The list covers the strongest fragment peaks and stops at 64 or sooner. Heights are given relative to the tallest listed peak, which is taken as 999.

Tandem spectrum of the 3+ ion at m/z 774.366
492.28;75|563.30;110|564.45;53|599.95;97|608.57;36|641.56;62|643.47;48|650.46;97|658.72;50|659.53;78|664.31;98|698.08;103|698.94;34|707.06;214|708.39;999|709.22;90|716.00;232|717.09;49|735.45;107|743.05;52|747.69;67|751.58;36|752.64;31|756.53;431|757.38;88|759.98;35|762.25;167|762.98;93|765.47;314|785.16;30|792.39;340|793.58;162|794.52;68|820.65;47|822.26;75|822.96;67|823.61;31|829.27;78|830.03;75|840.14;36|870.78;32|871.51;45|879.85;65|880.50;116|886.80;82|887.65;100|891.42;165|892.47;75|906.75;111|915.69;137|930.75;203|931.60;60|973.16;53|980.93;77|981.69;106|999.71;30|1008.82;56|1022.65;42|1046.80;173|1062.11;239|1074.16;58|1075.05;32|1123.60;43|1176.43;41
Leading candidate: SAVNRDPGMAQATMVGATADAMR, 99%
Modifications: none
Elemental formula: C92H157N31O33S3
Backbone bonds with an ion: 11 of 22
Species: Butyrivibrio fibrisolvens
Neutral mass: 2320.076 Da
Residues the ladder does not order: S1-D6, P7-G8, M9-A12, A21-R23
Interpreted peaks:
492.28;75 "y4"|563.30;110 "y5"|564.45;53 "?"|599.95;97 "b12²⁺"|608.57;36 "?"|641.56;62 "?"|643.47;48 "b6"|650.46;97 "b13²⁺"|658.72;50 "?"|659.53;78 "?"|664.31;98 "y6"|698.08;103 "?"|698.94;34 "?"|707.06;214 "b14-H2O²⁺"|708.39;999 "?"|709.22;90 "?"|716.00;232 "b14²⁺"|717.09;49 "?"|735.45;107 "y7"|743.05;52 "?"|747.69;67 "?"|751.58;36 "?"|752.64;31 "?"|756.53;431 "b15-H2O²⁺"|757.38;88 "?"|759.98;35 "?"|762.25;167 "?"|762.98;93 "y15²⁺"|765.47;314 "b15²⁺"|785.16;30 "?"|792.39;340 "y8"|793.58;162 "y8+i"|794.52;68 "?"|820.65;47 "?"|822.26;75 "?"|822.96;67 "?"|823.61;31 "?"|829.27;78 "?"|830.03;75 "?"|840.14;36 "?"|870.78;32 "?"|871.51;45 "?"|879.85;65 "?"|880.50;116 "?"|886.80;82 "?"|887.65;100 "?"|891.42;165 "y9"|892.47;75 "y9+i"|906.75;111 "?"|915.69;137 "b19²⁺"|930.75;203 "?"|931.60;60 "?"|973.16;53 "b20²⁺"|980.93;77 "?"|981.69;106 "?"|999.71;30 "?"|1008.82;56 "?"|1022.65;42 "?"|1046.80;173 "?"|1062.11;239 "?"|1074.16;58 "?"|1075.05;32 "?"|1123.60;43 "y11"|1176.43;41 "?"

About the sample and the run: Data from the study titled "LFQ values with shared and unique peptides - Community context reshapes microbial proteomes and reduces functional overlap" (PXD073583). Experimental condition: medium: YCFA medium. The proteins had been digested by trypsin. The data were collected using CID fragmentation. Fragments were measured at unit resolution, so match them within 0.5 m/z.